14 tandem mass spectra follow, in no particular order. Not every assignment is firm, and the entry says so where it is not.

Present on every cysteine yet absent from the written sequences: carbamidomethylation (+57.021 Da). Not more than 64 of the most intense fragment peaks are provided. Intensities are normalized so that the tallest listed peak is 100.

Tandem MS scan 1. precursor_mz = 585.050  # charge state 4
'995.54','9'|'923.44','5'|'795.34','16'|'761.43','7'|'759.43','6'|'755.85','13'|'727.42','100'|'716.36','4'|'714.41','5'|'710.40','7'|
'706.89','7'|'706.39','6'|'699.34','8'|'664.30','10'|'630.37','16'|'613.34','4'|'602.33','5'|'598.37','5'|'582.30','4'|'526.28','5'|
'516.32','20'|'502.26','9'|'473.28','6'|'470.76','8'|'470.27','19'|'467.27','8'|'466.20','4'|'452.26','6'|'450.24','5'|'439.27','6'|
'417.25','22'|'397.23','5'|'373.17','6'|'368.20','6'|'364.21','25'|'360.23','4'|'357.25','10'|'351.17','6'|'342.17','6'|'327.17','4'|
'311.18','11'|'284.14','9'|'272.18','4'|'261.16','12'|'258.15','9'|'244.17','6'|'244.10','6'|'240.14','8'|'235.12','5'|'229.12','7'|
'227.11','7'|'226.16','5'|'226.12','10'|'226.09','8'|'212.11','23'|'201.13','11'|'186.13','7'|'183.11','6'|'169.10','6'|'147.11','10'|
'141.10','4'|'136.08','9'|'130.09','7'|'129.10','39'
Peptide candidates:
1. YLSFHFKSGSLEN[+0.9840]VPNVGVNK, medium, 70%
2. YLSFHFKSGSLENVPNVGVNK as its M+1 isotope, very low, 20%
Deamidation and a 13C precursor both add about 1 Da.
Protein's organism: Homo sapiens
Measured neutral mass: 2336.171 Da
Identified fragments for the first candidate:
y1-H2O	129.10
y1-NH3	130.09
imm(Y)	136.08
y1	147.11
internal GSL-H2O	240.14
internal GSL	258.15
y2	261.16
internal VPN	311.18
y3	360.23
y7^2	364.21
internal PNVG	368.20
y4	417.25
internal PNVGV	467.27
y5	516.32
y6-NH3	613.34
y6	630.37
y7-NH3	710.40
y7	727.42

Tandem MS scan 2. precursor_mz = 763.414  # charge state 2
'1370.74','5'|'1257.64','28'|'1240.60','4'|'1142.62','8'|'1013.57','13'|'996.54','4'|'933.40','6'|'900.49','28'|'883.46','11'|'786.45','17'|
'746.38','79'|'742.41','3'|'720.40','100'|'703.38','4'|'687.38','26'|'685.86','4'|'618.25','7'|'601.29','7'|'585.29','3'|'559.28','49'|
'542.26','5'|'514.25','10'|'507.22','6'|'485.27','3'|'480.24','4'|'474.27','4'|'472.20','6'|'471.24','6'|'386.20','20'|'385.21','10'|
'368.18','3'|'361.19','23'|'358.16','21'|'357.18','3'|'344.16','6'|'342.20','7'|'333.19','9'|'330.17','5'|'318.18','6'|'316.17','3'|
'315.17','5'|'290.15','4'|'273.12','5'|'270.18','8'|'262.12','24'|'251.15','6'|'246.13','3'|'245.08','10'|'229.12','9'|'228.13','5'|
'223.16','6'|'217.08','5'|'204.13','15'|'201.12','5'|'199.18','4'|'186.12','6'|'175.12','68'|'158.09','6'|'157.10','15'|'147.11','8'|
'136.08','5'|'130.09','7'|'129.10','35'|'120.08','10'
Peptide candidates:
1. [+42.0106]-IIDELNVKPEGTR, high, 99%
Modified residues: acetylation on the N-terminus
Chemical formula: C66H112N18O23
Protein's organism: Homo sapiens
Measured neutral mass: 1524.813 Da
Order not fixed by the main ion series: P9-E10, G11-T12
Identified fragments:
y1-NH3	158.09
y1	175.12
y3	333.19
internal ELN	357.18
internal IDE	358.16
internal IDEL	471.24
internal DELN	472.20
y5-NH3	542.26
y5	559.28
y12^2	685.86
y6	687.38
y7	786.45
y8-NH3	883.46
y8	900.49
y9-NH3	996.54
y9	1013.57
y10	1142.62
y11	1257.64
y12	1370.74

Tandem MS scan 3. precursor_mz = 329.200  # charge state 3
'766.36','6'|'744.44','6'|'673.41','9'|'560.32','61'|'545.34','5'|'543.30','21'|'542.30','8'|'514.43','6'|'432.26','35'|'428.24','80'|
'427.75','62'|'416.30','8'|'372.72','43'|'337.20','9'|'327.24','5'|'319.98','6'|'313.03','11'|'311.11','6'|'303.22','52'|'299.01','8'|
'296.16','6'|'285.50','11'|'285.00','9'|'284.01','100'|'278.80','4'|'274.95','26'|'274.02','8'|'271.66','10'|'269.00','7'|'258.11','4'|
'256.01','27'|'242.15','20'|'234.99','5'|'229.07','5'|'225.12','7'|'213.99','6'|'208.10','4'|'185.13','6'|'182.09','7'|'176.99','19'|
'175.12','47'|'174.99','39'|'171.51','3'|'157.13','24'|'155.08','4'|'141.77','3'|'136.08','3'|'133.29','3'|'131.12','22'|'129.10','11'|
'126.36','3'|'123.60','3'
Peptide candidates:
1. LQALQEKR, high, 99%
Modified residues: none
Chemical formula: C42H76N14O13
Protein's organism: Homo sapiens
Measured neutral mass: 984.578 Da
Order not fixed by the main ion series: L1-Q2
Identified fragments:
internal AL-CO	157.13
y1	175.12
internal AL	185.13
b2-NH3	225.12
b2	242.15
y4-H2O^2	271.66
b3-NH3	296.16
y2	303.22
y5^2	337.20
y6^2	372.72
y7-H2O^2	427.75
y7-NH3^2	428.24
y3	432.26
y4-H2O	542.30
y4-NH3	543.30
y4	560.32
y5	673.41
y6	744.44

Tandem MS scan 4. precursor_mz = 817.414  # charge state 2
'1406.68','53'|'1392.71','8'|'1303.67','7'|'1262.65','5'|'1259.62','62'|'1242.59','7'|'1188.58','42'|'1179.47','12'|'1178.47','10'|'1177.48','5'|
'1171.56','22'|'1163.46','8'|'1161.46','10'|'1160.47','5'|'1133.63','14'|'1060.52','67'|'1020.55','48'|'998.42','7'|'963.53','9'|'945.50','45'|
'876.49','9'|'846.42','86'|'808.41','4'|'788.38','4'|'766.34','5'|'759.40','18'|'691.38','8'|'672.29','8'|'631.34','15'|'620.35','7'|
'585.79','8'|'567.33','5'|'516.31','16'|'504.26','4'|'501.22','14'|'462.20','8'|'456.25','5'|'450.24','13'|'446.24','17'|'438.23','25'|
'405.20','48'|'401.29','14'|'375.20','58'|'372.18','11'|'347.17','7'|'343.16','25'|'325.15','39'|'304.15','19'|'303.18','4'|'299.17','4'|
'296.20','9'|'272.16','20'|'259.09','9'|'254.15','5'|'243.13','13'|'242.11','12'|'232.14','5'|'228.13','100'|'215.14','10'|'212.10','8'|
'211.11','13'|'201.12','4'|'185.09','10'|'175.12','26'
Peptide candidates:
1. [+42.0106]-GKFAQDVSQDDLIR, high, 99%
Modified residues: acetylation on the N-terminus
Chemical formula: C70H112N20O25
Protein's organism: Homo sapiens
Measured neutral mass: 1632.813 Da
Order not fixed by the main ion series: G1-K2
Identified fragments:
y1	175.12
b2-NH3	211.11
b2	228.13
internal QDV	343.16
internal FAQ	347.17
b3	375.20
y3	401.29
b4	446.24
internal FAQD	462.20
y4	516.31
y10-H2O^2	585.79
y5	631.34
b6-NH3	672.29
y6	759.40
b7	788.38
prec-H2O^2	808.41
y7	846.42
y8	945.50
y9	1060.52
y10-NH3	1171.56
y10	1188.58
y11-NH3	1242.59
y11	1259.62
y12	1406.68

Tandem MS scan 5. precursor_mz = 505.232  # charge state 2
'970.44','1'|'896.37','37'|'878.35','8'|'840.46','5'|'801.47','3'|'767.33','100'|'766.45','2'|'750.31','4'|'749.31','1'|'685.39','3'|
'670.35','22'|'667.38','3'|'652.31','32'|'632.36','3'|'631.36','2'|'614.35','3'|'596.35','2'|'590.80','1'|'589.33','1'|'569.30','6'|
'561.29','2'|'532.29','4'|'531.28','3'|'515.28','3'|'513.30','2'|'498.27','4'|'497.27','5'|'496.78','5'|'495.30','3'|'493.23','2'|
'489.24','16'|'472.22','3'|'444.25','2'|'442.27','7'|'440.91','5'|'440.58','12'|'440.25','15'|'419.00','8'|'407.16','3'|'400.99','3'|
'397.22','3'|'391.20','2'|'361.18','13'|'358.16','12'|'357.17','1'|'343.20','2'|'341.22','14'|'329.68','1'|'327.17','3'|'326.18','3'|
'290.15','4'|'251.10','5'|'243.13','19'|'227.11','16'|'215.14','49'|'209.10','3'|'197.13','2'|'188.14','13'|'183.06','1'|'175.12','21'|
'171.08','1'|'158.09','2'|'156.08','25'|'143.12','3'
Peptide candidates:
1. LEDYQAN[+0.9840]R, high, 99%
Modified residues: deamidation on N7
Chemical formula: C42H64N12O17
Protein's organism: Homo sapiens
Measured neutral mass: 1008.449 Da
Order not fixed by the main ion series: none
Identified fragments:
y1-NH3	158.09
y1	175.12
a2	215.14
b2	243.13
y2	290.15
b3	358.16
y3	361.18
internal DYQ	407.16
y4-NH3	472.22
y4	489.24
y5	652.31
y6-H2O	749.31
y6-NH3	750.31
y6	767.33
y7	896.37

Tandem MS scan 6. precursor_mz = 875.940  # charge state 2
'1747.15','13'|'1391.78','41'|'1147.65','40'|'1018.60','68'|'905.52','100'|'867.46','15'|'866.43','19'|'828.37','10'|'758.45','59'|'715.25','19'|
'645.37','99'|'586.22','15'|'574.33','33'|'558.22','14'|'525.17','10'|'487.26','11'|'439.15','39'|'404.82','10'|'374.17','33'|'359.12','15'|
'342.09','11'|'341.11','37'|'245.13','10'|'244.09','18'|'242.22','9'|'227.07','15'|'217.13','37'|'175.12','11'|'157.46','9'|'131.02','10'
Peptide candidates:
1. QDDPFELFIAATNIR as its M+1 isotope, fairly high, 90%
Modified residues: none
Chemical formula: C79H120N20O25
Protein's organism: Homo sapiens
Measured neutral mass: 1749.865 Da (M+1 peak)
Order not fixed by the main ion series: Q1-D2, P4-F5, A11-I14
Identified fragments:
y1	175.12
internal PF-CO	217.13
b2-NH3	227.07
b2	244.09
internal PF	245.13
b3-H2O	341.11
b3-NH3	342.09
b3	359.12
internal PFE	374.17
b4-NH3	439.15
internal PFEL	487.26
y5	574.33
b5-NH3	586.22
y6	645.37
b6-NH3	715.25
y7	758.45
prec-H2O^2	866.43
y8	905.52
y9	1018.60
y10	1147.65
y12	1391.78

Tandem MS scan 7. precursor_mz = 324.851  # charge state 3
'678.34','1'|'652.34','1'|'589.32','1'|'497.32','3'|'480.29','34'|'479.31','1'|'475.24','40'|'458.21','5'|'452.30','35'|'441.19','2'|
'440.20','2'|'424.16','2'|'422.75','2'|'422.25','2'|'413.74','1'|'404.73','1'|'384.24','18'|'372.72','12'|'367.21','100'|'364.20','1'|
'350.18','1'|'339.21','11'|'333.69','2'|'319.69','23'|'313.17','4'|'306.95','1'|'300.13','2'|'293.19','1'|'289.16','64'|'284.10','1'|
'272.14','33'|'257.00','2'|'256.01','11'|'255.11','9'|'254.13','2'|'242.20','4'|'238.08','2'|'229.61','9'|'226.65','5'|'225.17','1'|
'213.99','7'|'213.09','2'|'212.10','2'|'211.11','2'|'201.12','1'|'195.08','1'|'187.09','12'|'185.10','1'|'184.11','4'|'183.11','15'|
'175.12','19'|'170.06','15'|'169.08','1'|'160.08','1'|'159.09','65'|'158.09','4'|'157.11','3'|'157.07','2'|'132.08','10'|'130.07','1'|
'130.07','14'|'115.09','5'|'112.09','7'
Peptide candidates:
1. EVRIWNR, high, 99%
Modified residues: none
Chemical formula: C43H69N15O11
Protein's organism: Homo sapiens
Measured neutral mass: 971.531 Da
Order not fixed by the main ion series: R3-I4
Identified fragments:
imm(R-NH3)	112.09
y1-H2O	157.11
y1-NH3	158.09
imm(W)	159.09
y1	175.12
b3-H2O^2	184.11
a2	201.12
b2-H2O	211.11
y3-NH3^2	229.61
y2-NH3	272.14
y2	289.16
b5-H2O^2	333.69
y5-NH3^2	364.20
b3-H2O	367.21
y5^2	372.72
y6-NH3^2	413.74
y6^2	422.25
y6^2 iso1	422.75
y3-NH3	458.21
y3	475.24
b4-H2O	480.29

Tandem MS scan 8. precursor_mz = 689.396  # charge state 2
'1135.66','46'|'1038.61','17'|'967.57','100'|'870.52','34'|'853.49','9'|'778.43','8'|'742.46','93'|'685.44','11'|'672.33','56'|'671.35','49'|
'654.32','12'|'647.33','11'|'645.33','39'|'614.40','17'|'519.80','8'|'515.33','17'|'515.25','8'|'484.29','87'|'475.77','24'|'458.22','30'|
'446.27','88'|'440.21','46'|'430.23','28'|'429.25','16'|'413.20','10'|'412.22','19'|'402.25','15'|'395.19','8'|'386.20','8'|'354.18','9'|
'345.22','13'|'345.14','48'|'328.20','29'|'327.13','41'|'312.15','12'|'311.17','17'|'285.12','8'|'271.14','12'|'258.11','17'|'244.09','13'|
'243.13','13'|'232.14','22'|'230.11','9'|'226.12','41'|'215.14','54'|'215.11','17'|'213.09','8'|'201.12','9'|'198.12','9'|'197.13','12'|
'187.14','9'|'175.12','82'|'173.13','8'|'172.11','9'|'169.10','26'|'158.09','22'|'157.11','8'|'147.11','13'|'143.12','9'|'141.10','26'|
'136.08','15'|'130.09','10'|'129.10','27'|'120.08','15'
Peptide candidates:
1. Q[+0.9840]IPAPQGAVLVQR, high, 99%
Modified residues: deamidation on Q1
Chemical formula: C61H104N18O18
Protein's organism: Homo sapiens
Measured neutral mass: 1376.777 Da
Order not fixed by the main ion series: Q1-I2, V11-Q12
Identified fragments:
internal PA-CO	141.10
y1-H2O	157.11
y1-NH3	158.09
internal PA	169.10
y1	175.12
internal PQ-CO	198.12
a2	215.14
internal PQ	226.12
b2	243.13
internal APQG	354.18
y3	402.25
y9-NH3^2	475.77
y9^2	484.29
y4	515.33
y10^2	519.80
y5	614.40
y6	685.44
y7	742.46
y8-NH3	853.49
y8	870.52
y9	967.57
y10	1038.61
y11	1135.66

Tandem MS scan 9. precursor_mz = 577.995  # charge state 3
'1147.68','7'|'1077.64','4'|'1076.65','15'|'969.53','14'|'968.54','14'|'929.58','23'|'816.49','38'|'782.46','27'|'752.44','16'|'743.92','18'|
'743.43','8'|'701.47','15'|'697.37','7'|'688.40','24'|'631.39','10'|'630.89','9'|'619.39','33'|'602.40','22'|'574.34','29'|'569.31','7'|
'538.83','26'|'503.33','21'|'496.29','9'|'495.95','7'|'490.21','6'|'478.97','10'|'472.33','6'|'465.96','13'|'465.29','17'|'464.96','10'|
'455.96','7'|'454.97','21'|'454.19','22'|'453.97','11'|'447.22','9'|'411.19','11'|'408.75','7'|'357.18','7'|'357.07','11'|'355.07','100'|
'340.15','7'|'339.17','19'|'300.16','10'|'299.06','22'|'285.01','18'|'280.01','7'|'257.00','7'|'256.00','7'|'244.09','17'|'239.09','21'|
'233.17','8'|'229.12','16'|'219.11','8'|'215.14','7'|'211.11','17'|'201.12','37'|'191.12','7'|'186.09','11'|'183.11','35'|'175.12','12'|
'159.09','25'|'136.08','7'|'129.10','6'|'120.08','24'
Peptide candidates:
1. EVQDLAFLDVVSKLR, high, 99%
Modified residues: none
Chemical formula: C78H130N20O24
Protein's organism: Homo sapiens
Measured neutral mass: 1730.963 Da
Order not fixed by the main ion series: E1-V2, S12-L14
Identified fragments:
imm(F)	120.08
y1	175.12
internal AF-CO	191.12
a2	201.12
b2-H2O	211.11
internal AF	219.11
b2	229.12
internal QD	244.09
internal DLA	300.16
b3-H2O	339.17
b3-NH3	340.15
b3	357.18
y7^2	408.75
internal DLAF	447.22
b4-H2O	454.19
y8^2	465.29
y4	503.33
y9^2	538.83
y10^2	574.34
y5	602.40
y11^2	630.89
y11^2 iso1	631.39
y12^2	688.40
y6	701.47
y13-H2O^2	743.43
y13-NH3^2	743.92
y13^2	752.44
y7	816.49
y8	929.58
y9	1076.65
y10	1147.68

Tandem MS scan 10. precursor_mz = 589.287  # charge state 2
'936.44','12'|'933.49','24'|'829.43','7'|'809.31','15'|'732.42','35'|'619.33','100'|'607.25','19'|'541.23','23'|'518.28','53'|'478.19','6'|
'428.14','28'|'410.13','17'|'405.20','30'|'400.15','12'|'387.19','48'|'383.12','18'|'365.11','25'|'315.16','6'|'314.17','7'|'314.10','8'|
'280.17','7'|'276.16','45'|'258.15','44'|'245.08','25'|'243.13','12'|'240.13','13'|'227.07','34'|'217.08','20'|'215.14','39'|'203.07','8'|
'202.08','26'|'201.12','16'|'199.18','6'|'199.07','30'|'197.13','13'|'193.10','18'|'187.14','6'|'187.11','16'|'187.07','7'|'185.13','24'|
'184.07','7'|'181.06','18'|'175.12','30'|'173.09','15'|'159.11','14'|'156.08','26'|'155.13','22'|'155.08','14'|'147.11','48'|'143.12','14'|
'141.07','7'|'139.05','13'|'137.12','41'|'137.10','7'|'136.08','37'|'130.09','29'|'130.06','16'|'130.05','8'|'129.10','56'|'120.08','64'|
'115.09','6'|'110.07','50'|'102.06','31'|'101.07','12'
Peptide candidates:
1. EDSNLTLQ[+0.9840]EK, high, 99%
Modified residues: deamidation on Q8
Chemical formula: C48H80N12O22
Protein's organism: Homo sapiens
Measured neutral mass: 1176.559 Da
Order not fixed by the main ion series: E1-D2, S3-N4
Identified fragments:
a1	102.06
y1-H2O	129.10
y1-NH3	130.09
y1	147.11
internal SN-H2O	184.07
internal LT-CO	187.14
internal LT-H2O	197.13
internal SN	202.08
internal DS	203.07
internal LT	215.14
a2	217.08
b2-H2O	227.07
internal LQ[+0.9840]	243.13
b2	245.08
y2-H2O	258.15
y2	276.16
b3-H2O	314.10
y3-H2O	387.19
y3	405.20
b4-H2O	428.14
y4	518.28
b5-H2O	541.23
y5	619.33
y6	732.42
y7-NH3	829.43
y8	933.49

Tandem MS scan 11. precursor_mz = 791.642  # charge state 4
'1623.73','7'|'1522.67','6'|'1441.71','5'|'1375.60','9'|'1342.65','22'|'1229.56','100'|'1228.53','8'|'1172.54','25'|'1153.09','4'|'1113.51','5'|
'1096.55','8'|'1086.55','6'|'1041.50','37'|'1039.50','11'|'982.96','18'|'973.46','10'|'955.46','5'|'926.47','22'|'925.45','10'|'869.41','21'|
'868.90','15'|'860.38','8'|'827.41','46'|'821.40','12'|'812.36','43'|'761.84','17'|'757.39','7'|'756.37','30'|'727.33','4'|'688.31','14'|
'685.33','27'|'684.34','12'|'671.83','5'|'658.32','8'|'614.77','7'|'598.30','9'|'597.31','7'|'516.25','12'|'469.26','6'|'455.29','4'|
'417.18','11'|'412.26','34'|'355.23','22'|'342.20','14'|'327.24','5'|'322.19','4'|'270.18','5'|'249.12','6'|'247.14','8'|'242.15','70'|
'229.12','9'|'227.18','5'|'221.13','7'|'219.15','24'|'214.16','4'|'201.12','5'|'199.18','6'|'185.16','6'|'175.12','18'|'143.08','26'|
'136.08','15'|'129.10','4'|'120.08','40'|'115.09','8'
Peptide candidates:
1. FVDSTFYLLLDLITFFDEYHSGHIDR, high, 99%
Modified residues: none
Chemical formula: C150H211N33O43
Protein's organism: Homo sapiens
Measured neutral mass: 3162.539 Da
Order not fixed by the main ion series: F1-V2, D3-Y7, E18-Y19, G22-D25
Identified fragments:
imm(F)	120.08
imm(Y)	136.08
y1	175.12
a2	219.15
b2	247.14
internal LLD	342.20
internal LLLD	455.29
y5	597.31
y10^2	614.77
y6	684.34
y11^2	688.31
y12^2	761.84
y13^2	812.36
y7	821.40
b7	860.38
y14^2	868.90
y14^2 iso1	869.41
y15^2	925.45
b8-H2O	955.46
b8	973.46
y16^2	982.96
y17^2	1039.50
b9	1086.55
y9	1113.51
y10	1228.53
y11	1375.60
y12	1522.67
y13	1623.73

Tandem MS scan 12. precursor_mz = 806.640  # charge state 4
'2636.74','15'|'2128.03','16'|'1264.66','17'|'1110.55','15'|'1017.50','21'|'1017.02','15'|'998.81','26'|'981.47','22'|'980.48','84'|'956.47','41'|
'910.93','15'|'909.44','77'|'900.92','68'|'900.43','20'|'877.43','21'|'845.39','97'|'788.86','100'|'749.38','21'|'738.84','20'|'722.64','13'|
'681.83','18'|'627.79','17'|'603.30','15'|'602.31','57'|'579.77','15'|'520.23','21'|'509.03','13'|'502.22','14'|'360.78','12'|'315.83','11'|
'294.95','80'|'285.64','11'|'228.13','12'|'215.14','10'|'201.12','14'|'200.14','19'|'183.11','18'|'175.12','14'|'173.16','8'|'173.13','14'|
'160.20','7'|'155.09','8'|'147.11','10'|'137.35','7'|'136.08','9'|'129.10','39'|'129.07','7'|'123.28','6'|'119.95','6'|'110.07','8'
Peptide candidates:
1. QVISCDKSICTLQITDTTGSHQFPAMQR as its M+1 isotope, fairly high, 90%
Modified residues: only the fixed ones
Chemical formula: C134H220N40O46S3
Protein's organism: Homo sapiens
Measured neutral mass: 3222.531 Da (M+1 peak)
Order not fixed by the main ion series: Q1-V2, I3-L12, T15-T18, G19-H21, P24-Q27
Identified fragments:
imm(H)	110.07
internal IS-CO	173.13
y1	175.12
internal IS-H2O	183.11
a2	200.14
internal IS	201.12
internal TL	215.14
b2	228.13
y10^2	579.77
y5	602.31
y6	749.38
y14^2	788.86
y15^2	845.39
y7	877.43
b8-H2O	900.43
y16-NH3^2	900.92
y16^2	909.44

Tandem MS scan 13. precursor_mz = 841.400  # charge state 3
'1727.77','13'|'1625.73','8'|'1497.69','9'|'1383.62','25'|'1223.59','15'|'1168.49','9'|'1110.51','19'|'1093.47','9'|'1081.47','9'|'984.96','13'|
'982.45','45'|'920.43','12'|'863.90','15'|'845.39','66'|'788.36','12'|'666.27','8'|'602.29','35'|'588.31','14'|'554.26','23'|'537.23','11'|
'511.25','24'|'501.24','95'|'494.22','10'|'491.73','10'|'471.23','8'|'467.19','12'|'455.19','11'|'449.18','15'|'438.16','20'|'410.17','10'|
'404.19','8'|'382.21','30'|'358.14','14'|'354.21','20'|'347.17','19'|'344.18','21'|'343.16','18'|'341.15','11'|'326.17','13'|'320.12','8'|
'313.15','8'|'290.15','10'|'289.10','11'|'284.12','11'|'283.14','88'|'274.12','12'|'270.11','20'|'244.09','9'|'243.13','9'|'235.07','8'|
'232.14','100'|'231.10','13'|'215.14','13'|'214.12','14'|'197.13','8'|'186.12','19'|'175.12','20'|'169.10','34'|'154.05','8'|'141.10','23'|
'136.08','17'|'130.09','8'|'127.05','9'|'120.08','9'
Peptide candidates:
1. GDPANVEITELCIQHGWTPGN[+0.9840]GR, high, 99%
Modified residues: deamidation on N21
Chemical formula: C107H164N32O37S
Protein's organism: Homo sapiens
Measured neutral mass: 2521.178 Da
Order not fixed by the main ion series: G1-P3, T9-L11
Identified fragments:
internal PA-CO	141.10
internal PA	169.10
y1	175.12
internal NV-CO	186.12
internal IT-H2O	197.13
internal NV	214.12
internal IT	215.14
internal TE	231.10
y2	232.14
internal EI	243.13
b3	270.11
internal LC	274.12
internal PAN	283.14
internal DPA	284.12
a4	313.15
internal EIT-H2O	326.17
b4	341.15
internal NVE	343.16
internal EIT	344.18
y3	347.17
internal PANV	382.21
y4	404.19
b5-NH3	438.16
b5	455.19
y9^2	491.73
y5	501.24
internal PANVE	511.25
b6-NH3	537.23
b6	554.26
y6	602.29
b7-NH3	666.27
y7	788.36
y8	845.39
y15^2	863.90
y16^2	920.43
y9	982.45
y17^2	984.96
y10-NH3	1093.47
y10	1110.51
y11	1223.59
y12	1383.62

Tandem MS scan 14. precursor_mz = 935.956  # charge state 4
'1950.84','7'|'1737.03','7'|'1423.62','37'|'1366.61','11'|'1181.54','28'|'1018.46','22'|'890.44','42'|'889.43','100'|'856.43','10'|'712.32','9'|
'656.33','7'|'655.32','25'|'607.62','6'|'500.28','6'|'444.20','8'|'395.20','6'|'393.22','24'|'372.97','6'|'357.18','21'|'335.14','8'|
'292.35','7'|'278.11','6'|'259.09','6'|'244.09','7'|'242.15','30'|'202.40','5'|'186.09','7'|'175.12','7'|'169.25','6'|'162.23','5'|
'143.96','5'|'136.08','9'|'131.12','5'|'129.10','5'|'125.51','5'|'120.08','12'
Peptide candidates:
1. IQDLTGLDVSTAEELQVANYGVGGQYEPHFDFAR as its M+1 isotope, fairly high, 90%
Modified residues: none
Chemical formula: C166H247N43O56
Protein's organism: Homo sapiens
Measured neutral mass: 3739.795 Da (M+1 peak)
Order not fixed by the main ion series: I1-Q2, L4-D8, V9-V22, G24-Q25, P28-H29, F30-D31, F32-A33
Identified fragments:
imm(F)	120.08
imm(Y)	136.08
y1	175.12
internal AN	186.09
b2	242.15
internal QD	244.09
internal EE	259.09
internal NY	278.11
internal NYG	335.14
b3	357.18
y3	393.22
y5	655.32
y12^2	712.32
b8	856.43
y7	889.43
y8	1018.46
y9	1181.54
y11	1366.61
y12	1423.62

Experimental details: The sample derives from Homo sapiens. For digestion, trypsin was used. Spectra were acquired by HCD fragmentation.